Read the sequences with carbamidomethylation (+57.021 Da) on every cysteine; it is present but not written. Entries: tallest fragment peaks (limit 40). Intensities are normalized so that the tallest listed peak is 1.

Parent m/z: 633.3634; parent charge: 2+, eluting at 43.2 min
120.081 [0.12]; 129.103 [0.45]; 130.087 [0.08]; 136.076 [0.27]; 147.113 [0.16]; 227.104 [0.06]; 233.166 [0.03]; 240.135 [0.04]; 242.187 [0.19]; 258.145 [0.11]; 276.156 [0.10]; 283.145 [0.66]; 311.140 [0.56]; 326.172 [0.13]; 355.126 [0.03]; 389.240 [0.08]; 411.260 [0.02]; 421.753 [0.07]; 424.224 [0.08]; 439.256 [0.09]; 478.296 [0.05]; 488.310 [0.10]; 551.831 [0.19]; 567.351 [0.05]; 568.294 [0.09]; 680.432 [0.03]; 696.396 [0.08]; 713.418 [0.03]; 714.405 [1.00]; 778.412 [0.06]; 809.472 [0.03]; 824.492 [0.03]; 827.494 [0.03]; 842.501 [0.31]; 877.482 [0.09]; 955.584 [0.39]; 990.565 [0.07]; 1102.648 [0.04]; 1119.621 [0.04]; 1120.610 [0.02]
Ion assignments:
147.113 → y1 +K
276.156 → y2 +Q(deam)
389.240 → y3 +L
488.310 → y4 +V
714.405 → y6 +PE
842.501 → y7 +K
421.753 → y7(2+)
955.584 → y8 +L
478.296 → y8(2+)
1102.648 → y9 +F
551.831 → y9(2+)
311.140 → b2 +YF
424.224 → b3 +L
778.412 → b6 +KPE
877.482 → b7 +V
990.565 → b8 +L
129.103 → y1-H2O
130.087 → y1-NH3
258.145 → y2-H2O
696.396 → y6-H2O
824.492 → y7-H2O
283.145 → a2
227.104 → internal PE
242.187 → internal LK
326.172 → internal PEV
439.256 → internal PEVL
120.081 → imm(F)
136.076 → imm(Y)
Interpretation: YFLKPEVLQ(deam)K
Posterior probability: 0.99
Chemical formula: C62H96N12O16
Intensity explained: 93%
Bonds covered: 8 of 9
Observed mass: 1264.712 Da

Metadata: Source species: Homo sapiens. The proteins underwent trypsin digestion. These are HCD spectra.